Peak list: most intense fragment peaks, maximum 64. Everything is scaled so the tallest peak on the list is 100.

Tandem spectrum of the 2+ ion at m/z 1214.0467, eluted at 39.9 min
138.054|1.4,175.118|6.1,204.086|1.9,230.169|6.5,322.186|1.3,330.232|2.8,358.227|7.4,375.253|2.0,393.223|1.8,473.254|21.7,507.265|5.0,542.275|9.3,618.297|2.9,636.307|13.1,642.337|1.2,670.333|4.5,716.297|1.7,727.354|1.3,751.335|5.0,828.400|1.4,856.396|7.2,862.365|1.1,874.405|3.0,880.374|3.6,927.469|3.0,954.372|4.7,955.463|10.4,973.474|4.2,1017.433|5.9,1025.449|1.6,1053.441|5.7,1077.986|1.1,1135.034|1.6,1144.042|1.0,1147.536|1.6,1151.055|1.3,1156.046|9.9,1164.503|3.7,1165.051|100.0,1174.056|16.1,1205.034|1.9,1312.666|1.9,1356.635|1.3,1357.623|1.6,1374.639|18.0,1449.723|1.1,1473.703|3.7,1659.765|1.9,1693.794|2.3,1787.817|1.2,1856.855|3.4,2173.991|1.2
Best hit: (+229.16)-QDS(+79.97)QGEVPLFHEDENAFR
P(correct): 99%
Molecular formula: C99[13C]4H153N27[15N]O38P
Precursor mass error: +1.9 ppm
Bonds covered: 15 of 17
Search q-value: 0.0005
Species: Danio rerio
Residues whose order the peaks leave open: G5-E6, P8-L9
Peaks accounted for: {"y1": 175.118, "intact tag": 230.169, "y2": 322.186, "a1": 330.232, "b1": 358.227, "y3": 393.223, "b2": 473.254, "y4": 507.265, "b3-H3PO4": 542.275, "y5-H2O": 618.297, "y5": 636.307, "b4-H3PO4": 670.333, "b5-H3PO4": 727.354, "y6": 751.335, "b6-H3PO4": 856.396, "y7-H2O": 862.365, "y7": 880.374, "b6": 954.372, "b7-H3PO4": 955.463, "y8": 1017.433, "a7": 1025.449, "b7": 1053.441, "b17-H3PO4++": 1077.986, "y9": 1164.503, "precursor-H3PO4++": 1165.051, "precursor-H2O++": 1205.034, "b10-H3PO4": 1312.666, "y11-H2O": 1356.635, "y11-NH3": 1357.623, "y11": 1374.639, "b11-H3PO4": 1449.723, "y12": 1473.703, "y14": 1659.765, "b13-H3PO4": 1693.794, "y15": 1787.817, "y16-H3PO4": 1856.855}

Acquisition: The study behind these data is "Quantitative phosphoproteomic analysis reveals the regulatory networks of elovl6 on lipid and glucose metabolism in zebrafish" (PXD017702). Species of origin: Danio rerio. Sample conditions: material: liver; extract: IMAC phosphopeptide enrichment; tmt mix: wild type and elovl6 knockout livers. The digesting enzyme was trypsin. Precursors were fragmented using HCD; instrument: Q Exactive Plus.